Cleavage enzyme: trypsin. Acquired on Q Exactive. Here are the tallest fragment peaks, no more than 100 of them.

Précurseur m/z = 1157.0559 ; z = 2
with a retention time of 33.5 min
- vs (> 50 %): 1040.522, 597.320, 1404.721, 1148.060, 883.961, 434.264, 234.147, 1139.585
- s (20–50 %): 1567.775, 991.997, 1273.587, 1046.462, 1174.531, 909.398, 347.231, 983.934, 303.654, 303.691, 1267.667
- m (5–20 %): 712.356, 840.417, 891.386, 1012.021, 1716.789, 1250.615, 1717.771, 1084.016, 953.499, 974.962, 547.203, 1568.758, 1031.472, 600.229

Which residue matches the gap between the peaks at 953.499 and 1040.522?
The gap equals 87.023 and corresponds to serine (S), which has a residue mass of 87.032.

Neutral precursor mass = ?
2312.097 Da, which is the difference m/z − 1.00728 multiplied by 2.

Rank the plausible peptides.
ASGDTDAKYHQVSLGADYSLSK (99%)

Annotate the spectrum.
1040.522,y10
597.320,y5
1404.721,y13
1148.060,precursor-H2O^2
883.961,y16^2
434.264,y4
234.147,y2
1139.585,y11
1567.775,y14
991.997,y18^2
1273.587,b12
1046.462,b10
1174.531,b11
909.398,b9
347.231,y3
983.934,b19^2
1267.667,y12
712.356,y6
840.417,y8
891.386,b9-H2O
1716.789,b17
1250.615,y12-NH3
1084.016,b21^2
953.499,y9
547.203,b6
1031.472,b20-H2O^2
600.229,b7-H2O